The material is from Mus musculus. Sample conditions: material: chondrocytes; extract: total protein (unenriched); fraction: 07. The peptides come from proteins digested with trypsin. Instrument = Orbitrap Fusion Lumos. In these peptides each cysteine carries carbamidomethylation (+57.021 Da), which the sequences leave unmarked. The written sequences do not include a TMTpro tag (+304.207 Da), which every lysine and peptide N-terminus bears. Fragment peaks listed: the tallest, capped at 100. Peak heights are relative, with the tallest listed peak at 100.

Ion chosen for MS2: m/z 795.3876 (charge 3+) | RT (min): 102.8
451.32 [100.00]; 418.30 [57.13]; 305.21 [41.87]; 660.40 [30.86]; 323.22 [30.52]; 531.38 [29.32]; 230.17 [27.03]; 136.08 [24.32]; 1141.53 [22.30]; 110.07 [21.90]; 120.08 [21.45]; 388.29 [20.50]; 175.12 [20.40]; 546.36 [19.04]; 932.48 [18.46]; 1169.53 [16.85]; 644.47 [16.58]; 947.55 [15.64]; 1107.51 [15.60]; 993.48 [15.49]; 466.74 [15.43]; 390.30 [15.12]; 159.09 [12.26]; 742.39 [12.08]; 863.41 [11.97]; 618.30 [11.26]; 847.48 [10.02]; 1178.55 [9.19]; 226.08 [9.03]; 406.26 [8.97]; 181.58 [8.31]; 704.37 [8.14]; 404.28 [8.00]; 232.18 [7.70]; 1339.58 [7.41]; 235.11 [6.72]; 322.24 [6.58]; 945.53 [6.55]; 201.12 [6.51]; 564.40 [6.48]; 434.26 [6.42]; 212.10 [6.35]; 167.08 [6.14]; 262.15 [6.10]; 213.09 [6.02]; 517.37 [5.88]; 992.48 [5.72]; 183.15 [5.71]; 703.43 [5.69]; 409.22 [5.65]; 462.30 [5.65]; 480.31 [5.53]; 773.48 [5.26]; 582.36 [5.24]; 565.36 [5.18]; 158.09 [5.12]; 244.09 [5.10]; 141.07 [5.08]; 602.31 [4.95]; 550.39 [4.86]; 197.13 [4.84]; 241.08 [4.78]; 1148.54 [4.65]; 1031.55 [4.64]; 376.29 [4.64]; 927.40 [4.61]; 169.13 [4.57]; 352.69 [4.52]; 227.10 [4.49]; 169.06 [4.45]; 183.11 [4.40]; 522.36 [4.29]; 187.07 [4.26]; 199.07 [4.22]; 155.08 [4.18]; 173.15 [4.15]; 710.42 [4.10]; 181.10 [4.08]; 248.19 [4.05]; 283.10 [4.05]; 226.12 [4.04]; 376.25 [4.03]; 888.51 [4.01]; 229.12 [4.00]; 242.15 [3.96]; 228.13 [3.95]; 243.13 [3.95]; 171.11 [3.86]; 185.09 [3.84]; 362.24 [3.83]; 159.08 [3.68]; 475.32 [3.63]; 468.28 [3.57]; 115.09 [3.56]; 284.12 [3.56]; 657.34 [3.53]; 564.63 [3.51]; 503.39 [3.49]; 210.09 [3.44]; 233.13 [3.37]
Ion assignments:
| m/z | ion |
|---|---|
| 175.12 | y1 |
| 262.15 | y2 |
| 409.22 | y3 |
| 742.39 | y6 |
| 992.48 | y8 |
| 1107.51 | y9 |
| 1178.55 | y10 |
| 418.30 | b1 |
| 546.36 | b2 |
| 660.40 | b3 |
| 773.48 | b4 |
| 888.51 | b5 |
| 945.53 | b6 |
| 158.09 | y1-NH3 |
| 390.30 | a1 |
| 120.08 | immonium F |
| 136.08 | immonium Y |
| 305.21 | intact tag |
Matches:
1. LQNLDGTCADSYSFVFSR | 99%
Theoretical neutral mass: 2383.1439 Da; Error: -1.2 ppm; Share of listed intensity explained: 30%; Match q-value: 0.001; Protein: Retinol-binding protein 4 (Rbp4, Q00724); Taxon: Mus musculus; Observed mass: 2383.141 Da; Order taken from the database: T7-C8, S11-Y12, S13-V15